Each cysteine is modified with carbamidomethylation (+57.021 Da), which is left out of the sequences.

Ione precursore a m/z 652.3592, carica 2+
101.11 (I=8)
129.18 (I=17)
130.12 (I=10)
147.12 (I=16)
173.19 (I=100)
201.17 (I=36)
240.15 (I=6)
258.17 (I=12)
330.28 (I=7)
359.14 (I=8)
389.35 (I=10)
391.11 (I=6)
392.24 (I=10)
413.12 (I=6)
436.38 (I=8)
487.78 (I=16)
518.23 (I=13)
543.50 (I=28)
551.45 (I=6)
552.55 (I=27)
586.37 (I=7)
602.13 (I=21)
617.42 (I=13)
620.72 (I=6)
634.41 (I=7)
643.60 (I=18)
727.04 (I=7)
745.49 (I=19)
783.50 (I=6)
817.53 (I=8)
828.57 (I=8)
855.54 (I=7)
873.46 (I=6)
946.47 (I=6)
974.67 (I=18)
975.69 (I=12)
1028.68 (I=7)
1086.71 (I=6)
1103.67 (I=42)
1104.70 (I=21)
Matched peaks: 129.18 y1-H2O, 147.12 y1, 173.19 a2, 201.17 b2, 258.17 y2-H2O, 330.28 b3, 389.35 y3, 413.12 b4-H2O, 487.78 y8++, 518.23 y4, 543.50 y9-H2O++, 552.55 y9++, 602.13 y10++, 617.42 y5, 643.60 p-H2O++, 745.49 y6, 855.54 y7-H2O, 873.46 y7, 974.67 y8, 975.69 y8 isotope, 1028.68 b9, 1086.71 y9-NH3, 1103.67 y9, 1104.70 y9 isotope
Possible sequences:
* TVETQKVELEK (prob. 0.99)
Modifications: none
Elemental formula: C56H98N14O21
Error: +0.6 ppm
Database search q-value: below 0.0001
Protein: Uncharacterized protein (TGME49_272000, S8GJ76)
Location: 743-753
Taxon: Toxoplasma gondii
Order not shown by the fragments: none

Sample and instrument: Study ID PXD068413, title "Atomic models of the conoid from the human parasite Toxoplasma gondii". Derived from Toxoplasma gondii. The sample was digested using trypsin. Data acquired on Orbitrap Eclipse. Fragment tolerance: 0.5 m/z.